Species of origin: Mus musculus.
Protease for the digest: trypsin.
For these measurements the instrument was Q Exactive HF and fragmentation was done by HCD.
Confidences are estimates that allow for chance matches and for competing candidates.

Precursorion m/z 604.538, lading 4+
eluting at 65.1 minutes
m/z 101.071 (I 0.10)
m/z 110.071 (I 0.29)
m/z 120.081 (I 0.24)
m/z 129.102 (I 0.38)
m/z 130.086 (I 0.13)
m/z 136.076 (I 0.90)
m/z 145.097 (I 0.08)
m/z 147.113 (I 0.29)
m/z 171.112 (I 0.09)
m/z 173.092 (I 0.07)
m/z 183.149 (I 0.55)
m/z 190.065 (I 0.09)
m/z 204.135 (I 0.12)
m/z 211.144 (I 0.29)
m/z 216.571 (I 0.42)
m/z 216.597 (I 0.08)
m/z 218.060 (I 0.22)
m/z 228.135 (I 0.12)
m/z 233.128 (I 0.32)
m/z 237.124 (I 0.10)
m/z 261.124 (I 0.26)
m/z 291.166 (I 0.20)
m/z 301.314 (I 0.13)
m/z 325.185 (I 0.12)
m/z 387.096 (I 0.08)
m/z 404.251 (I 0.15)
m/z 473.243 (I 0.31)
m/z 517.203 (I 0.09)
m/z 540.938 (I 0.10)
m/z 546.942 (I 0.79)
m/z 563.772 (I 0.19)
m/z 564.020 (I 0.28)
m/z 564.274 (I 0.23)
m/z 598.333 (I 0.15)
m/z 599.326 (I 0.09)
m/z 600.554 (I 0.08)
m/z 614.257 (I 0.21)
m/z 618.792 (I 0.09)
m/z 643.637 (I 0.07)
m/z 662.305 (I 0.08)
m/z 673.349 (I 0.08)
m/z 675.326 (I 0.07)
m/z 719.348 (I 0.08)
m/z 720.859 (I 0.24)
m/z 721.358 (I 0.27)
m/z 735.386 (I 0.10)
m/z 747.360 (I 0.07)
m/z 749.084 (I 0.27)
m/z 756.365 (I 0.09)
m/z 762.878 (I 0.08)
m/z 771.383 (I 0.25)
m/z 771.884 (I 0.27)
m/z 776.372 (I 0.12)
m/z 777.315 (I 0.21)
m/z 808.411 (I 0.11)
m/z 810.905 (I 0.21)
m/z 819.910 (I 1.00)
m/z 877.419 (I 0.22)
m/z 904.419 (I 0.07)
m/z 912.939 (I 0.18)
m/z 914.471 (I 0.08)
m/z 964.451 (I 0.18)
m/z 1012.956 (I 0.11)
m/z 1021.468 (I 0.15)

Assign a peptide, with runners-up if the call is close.
YPLNCADPTSERWFHGHLSGK
How sure: confident, 99%

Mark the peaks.
819.910 [y14++]; 136.076 [imm. Y]; 546.942 [y14+++]; 183.149 [internal PL-CO]; 129.102 [y1-H2O+]; 233.128 [a2+]; 110.071 [imm. H]; 147.113 [y1+]; 211.144 [internal PL]; 564.020 [y20++++ 13C]; 721.358 [y12++ 13C]; 771.884 [y13++ 13C]; 261.124 [b2+]; 771.383 [y13++]; 120.081 [imm. F]; 720.859 [y12++]; 564.274 [y20++++ 13C2]; 877.419 [y15++]; 218.060 [internal NC]; 614.257 [internal PLNCAD]; 777.315 [b7+]; 810.905 [y14-H2O++]; 291.166 [y3+]; 563.772 [y20++++]; 964.451 [y17++]; 912.939 [y16++]; 598.333 [y6+]; 404.251 [y4+]; 1021.468 [y18++]; 130.086 [y1-NH3+]; 228.135 [internal LN]; 204.135 [y2+]; 325.185 [internal PLN]; 1012.956 [y18-NH3++]; 735.386 [y7+]; 190.065 [internal NC-CO]; 662.305 [b6+]; 762.878 [y13-NH3++]; 904.419 [y16-NH3++]